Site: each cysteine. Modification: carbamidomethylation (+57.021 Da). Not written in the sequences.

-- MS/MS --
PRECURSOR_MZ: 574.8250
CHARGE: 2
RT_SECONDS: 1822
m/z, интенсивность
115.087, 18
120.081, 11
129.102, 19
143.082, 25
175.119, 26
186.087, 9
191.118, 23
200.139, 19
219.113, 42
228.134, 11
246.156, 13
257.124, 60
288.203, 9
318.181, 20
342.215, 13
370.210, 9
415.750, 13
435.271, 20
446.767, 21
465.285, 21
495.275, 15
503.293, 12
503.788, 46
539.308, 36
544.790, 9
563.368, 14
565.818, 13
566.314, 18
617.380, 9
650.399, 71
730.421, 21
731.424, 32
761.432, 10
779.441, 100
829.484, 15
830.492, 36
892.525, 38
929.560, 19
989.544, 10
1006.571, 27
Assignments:
| m/z | ion |
|---|---|
| 115.09 | a2+ |
| 120.08 | F immonium |
| 143.08 | b2+ |
| 175.12 | y1+ |
| 186.09 | internal-AN |
| 200.14 | internal-NL-CO |
| 228.13 | internal-NL |
| 257.12 | b3+ |
| 288.20 | y2+ |
| 342.22 | a4+ |
| 370.21 | b4+ |
| 435.27 | y3+ |
| 446.77 | y7++ |
| 495.28 | y8-NH3++ |
| 503.79 | y8++ |
| 539.31 | y9++ |
| 563.37 | y4+ |
| 565.82 | p-H2O++ |
| 566.31 | p-NH3++ |
| 650.40 | y5+ |
| 761.43 | y6-H2O+ |
| 779.44 | y6+ |
| 892.53 | y7+ |
| 989.54 | y8-NH3+ |
| 1006.57 | y8+ |
What it could be:
  AANLESKFLR	firm
Elemental formula: C51H85N15O15
Precursor error: +0.4 ppm
Neutral mass: 1147.635 Da

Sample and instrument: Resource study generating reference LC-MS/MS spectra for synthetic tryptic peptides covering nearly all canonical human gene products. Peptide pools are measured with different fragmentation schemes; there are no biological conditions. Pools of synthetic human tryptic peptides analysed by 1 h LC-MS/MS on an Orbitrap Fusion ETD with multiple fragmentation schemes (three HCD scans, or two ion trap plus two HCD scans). Sample conditions: run type: standard. The method of fragmentation was HCD. Sample: chemically synthesised peptides.